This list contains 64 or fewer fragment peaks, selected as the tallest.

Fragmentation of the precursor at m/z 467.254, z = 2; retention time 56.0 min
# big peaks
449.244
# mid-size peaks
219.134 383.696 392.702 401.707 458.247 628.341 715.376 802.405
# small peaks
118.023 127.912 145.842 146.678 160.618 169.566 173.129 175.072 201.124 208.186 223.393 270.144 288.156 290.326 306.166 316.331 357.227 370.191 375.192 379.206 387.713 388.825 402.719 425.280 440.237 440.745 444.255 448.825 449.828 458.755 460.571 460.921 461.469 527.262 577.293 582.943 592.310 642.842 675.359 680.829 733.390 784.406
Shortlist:
- VTRSSPSSL - fairly high, 90%
- VTRSPSSSL - very low, 5%
Protein's organism: Homo sapiens; Precursor neutral mass: 932.493 Da
Ion assignments for the first candidate:
mz,ion
715.376,b(7)+
628.341,b(6)+
802.405,b(8)+
458.247,precursor-H2O++
219.134,y(2)+
401.707,b(8)++
392.702,b(8)-H2O++
306.166,y(3)+
444.255,b(4)+
733.390,y(7)+
173.129,a(2)+
288.156,y(3)-H2O+
357.227,b(3)+
784.406,b(8)-H2O+
201.124,b(2)+
175.072,internal SS

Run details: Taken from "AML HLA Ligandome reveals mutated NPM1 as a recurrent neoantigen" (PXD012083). The analysed material came from Homo sapiens. Experimental condition: material: peripheral blood mononuclear cells; clinical group: acute myeloid leukemia; extract: HLA-bound peptides (immunoprecipitation). Which protease was used? None; the peptides were measured undigested. Fragmentation used: CID.